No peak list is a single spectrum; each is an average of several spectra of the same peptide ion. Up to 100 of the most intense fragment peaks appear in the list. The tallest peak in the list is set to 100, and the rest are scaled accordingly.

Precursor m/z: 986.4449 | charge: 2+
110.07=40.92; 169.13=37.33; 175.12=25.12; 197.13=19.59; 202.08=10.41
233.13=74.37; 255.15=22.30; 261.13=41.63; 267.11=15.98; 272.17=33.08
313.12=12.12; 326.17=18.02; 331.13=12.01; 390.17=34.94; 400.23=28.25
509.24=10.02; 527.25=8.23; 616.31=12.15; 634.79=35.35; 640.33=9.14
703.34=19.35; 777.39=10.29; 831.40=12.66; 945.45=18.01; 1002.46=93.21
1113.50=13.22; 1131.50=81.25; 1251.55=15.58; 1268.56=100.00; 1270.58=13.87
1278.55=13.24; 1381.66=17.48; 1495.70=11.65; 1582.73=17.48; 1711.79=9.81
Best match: M(ox)IESNIHEGNQSSEQPR [high]
Elemental formula: C78H126N26O32S | Monoisotopic mass: 1970.8752 Da | Bond coverage: 14 of 16 | Residues whose order the peaks leave open: M1-I2, S13-E14
Annotation:
y11	1268.56
y9	1002.46
y10	1131.50
a2	233.13
b2	261.13
immonium H	110.07
y11++	634.79
b3	390.17
y2	272.17
y3	400.23
y1	175.12
y2-NH3	255.15
b2-CH4SO	197.13
y6	703.34
b3-CH4SO	326.17
y8	945.45
y12	1381.66
y14	1582.73
internal HE	267.11
b11-H2O	1251.55
y10-H2O	1113.50
y7	831.40
y5	616.31
internal ESN-H2O	313.12
internal ESN	331.13
y13	1495.70
internal SN	202.08
b7-CH4SO	777.39
y15	1711.79
b6-CH4SO	640.33
b5-CH4SO	527.25

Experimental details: The biological source of the sample is Escherichia coli. Precursors were fragmented using HCD.